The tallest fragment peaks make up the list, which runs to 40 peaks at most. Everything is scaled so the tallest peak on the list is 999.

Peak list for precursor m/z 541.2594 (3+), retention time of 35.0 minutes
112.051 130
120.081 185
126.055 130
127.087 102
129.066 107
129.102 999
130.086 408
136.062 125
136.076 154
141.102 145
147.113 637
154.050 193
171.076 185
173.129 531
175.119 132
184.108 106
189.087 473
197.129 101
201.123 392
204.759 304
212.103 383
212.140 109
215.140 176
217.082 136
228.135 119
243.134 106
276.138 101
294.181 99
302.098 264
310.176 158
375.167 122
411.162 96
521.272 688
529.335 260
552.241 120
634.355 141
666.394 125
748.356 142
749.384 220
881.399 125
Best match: M(ox)KPNSGNGADLPNYK
Conf.: 0.90
Alternatives: nothing close
PTMs: oxidation on M1; Theoretical neutral mass: 1620.7566 Da; Precursor error: -0.1 ppm; Matched intensity: 40%; Bonds covered: 6 of 14; Neutral mass: 1620.756 Da
Peak identities:
y1 +K 147.11
y2 +Y 310.18
y4 +PN 521.27
y5 +L 634.36
y6 +D 749.38
b2 +M(ox)K 276.14
y1-H2O 129.10
y1-NH3 130.09
b2-CH4SO 212.14
PNY internal 375.17
immonium Y 136.08

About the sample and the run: Enzymatic digestion was performed using trypsin. Analysis was carried out on Q Exactive.